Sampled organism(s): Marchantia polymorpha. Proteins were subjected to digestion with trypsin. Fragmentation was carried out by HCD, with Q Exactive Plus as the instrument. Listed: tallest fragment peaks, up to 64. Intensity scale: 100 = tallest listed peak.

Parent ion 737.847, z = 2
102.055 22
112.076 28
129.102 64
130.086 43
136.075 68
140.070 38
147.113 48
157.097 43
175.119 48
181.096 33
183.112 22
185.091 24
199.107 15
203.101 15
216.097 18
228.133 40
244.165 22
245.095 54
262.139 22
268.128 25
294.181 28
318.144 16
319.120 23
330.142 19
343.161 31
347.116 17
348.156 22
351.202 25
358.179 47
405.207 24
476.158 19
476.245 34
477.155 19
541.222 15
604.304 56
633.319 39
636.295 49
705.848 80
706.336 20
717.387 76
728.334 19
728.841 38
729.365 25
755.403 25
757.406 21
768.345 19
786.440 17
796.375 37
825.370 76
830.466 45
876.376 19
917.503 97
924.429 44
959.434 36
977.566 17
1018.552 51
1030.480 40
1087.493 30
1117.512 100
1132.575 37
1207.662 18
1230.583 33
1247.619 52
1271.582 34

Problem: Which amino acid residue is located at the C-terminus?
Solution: It is lysine (K).

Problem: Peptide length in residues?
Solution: It has 13 residues.

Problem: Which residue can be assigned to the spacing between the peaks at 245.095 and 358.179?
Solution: Here the gap is 113.084, a match for leucine or isoleucine (L/I) with its residue mass of 113.084.

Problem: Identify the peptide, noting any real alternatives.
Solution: M[Oxidation]PLSAYYGSNLDK
Reliability: 0.99
Also possible: none

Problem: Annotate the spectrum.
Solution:
ion	m/z
y1-H2O	129.102
y1-NH3	130.086
Y immonium	136.075
y1	147.113
b2-CH4SO	181.096
b2	245.095
y2	262.139
b3-CH4SO	294.181
b3	358.179
y6	633.319
p-CH4SO²⁺	705.848
p-H2O²⁺	728.841
y7	796.375
y9	1030.480
y10	1117.512
Likely also present: AGVDNTSLLQATER, charge 2, m/z 737.88; its peaks: y1 175.119, b3 228.133, b4 343.161, y3 405.207, y4 476.245, y5 604.304, y6 717.387, y7 830.466, y8 917.503, y9 1018.552, y11 1247.619